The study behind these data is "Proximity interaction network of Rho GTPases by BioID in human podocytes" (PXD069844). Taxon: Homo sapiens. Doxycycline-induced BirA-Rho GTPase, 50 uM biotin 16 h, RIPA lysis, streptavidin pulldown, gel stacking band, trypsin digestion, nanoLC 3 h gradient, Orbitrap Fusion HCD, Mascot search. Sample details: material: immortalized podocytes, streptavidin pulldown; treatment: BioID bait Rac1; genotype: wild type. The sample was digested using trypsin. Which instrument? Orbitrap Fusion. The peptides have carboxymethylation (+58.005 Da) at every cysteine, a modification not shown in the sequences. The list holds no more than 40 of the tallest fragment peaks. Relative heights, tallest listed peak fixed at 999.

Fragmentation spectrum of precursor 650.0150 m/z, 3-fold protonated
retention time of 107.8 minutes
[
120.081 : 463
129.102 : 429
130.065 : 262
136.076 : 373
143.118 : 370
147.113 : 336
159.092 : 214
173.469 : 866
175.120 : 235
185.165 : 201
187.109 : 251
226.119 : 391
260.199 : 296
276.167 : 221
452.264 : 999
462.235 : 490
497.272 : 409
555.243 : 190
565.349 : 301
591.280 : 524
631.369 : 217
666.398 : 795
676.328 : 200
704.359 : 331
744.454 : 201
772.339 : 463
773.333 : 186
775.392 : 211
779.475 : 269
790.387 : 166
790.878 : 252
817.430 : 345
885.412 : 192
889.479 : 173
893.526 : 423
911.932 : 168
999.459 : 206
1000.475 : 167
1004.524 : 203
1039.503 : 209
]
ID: GLPQTAVCNLNITLPAHK
Estimated confidence: 90%
Mods: only the fixed ones; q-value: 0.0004; Taxon: Homo sapiens; Stretches of unproven order: G1-L2, P3-T5, A6-L10, P15-H17
Peak assignments: 129.102 [y1-H2O] | 143.118 [a2] | 147.113 [y1] | 452.264 [y4] | 497.272 [b5] | 565.349 [y5] | 666.398 [y6] | 779.475 [y7] | 889.479 [y16++] | 893.526 [y8]